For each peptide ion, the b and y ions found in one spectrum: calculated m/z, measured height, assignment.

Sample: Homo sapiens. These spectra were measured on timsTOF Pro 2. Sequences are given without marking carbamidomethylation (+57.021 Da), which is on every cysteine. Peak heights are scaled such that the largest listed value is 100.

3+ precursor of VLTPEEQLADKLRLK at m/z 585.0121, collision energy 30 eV
314.207	31	b3
416.298	22	y3
529.382	19	y4
542.846	26	y9++
607.367	22	y10++
657.477	34	y5
671.888	36	y11++
720.414	79	y12++
747.420	6	b13++
770.938	100	y13++
772.504	16	y6
827.480	26	y14++
843.541	14	y7
956.625	14	y8
1342.769	10	y11

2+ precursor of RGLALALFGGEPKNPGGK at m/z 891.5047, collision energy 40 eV
358.208	100	y4
472.251	47	y5
511.335	52	b5
695.456	52	b7
697.399	83	y7
883.463	60	y9
1085.610	28	b11
1087.553	45	y11
1310.758	16	b13
1424.801	72	b14

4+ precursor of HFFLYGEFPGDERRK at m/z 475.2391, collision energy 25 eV
380.707	16	y6++
429.233	100	y7++
432.203	21	b3
502.767	32	y8++
545.287	19	b4
567.289	23	y9++
588.358	17	y4
595.799	57	y10++
677.331	17	y11++
708.350	18	b5
760.406	9	y6
765.372	12	b6
857.459	18	y7
894.414	7	b7

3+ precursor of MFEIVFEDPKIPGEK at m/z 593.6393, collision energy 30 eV
279.116	12	b2
333.177	15	y3
384.734	33	y7++
408.159	43	b3
430.230	62	y4
442.248	21	y8++
506.769	20	y9++
521.243	9	b4
543.314	9	y5
580.303	46	y10++
620.311	15	b5
629.838	100	y11++
671.409	10	y6
686.380	57	y12++
750.901	71	y13++
767.380	14	b6
768.461	28	y7
816.903	12	b14++
824.435	43	y14++
883.488	39	y8
1011.449	2	b8
1012.531	13	y9
1159.599	16	y10
1258.668	3	y11
1503.755	3	b13

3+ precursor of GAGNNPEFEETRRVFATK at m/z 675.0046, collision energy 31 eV
414.173	63	b5
618.838	35	y10++
692.373	48	y11++
756.894	49	y12++
805.420	100	y13++
862.442	48	y14++
919.463	53	y15++
938.950	47	b17++
947.974	70	y16++